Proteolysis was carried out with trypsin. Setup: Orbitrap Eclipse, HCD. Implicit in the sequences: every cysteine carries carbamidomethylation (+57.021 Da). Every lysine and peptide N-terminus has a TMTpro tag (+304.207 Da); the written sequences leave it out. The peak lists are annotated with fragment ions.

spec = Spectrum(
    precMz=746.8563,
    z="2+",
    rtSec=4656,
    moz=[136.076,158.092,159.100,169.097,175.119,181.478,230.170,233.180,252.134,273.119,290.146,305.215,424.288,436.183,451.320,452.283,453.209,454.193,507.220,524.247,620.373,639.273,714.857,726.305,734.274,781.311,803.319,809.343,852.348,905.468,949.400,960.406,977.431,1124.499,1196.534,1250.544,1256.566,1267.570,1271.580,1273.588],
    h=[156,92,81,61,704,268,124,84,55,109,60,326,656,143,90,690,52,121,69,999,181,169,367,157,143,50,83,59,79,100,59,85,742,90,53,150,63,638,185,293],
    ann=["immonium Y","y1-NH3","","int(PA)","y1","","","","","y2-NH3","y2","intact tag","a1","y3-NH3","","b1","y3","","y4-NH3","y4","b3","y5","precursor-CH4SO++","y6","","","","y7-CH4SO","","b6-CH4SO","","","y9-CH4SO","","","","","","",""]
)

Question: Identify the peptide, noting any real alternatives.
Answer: FPAM[+15.9949]SDAYDR
Estimated confidence: 99%

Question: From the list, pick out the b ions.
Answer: b1 and b3.

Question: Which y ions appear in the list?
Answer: y1, y2, y3, y4, y5 and y6.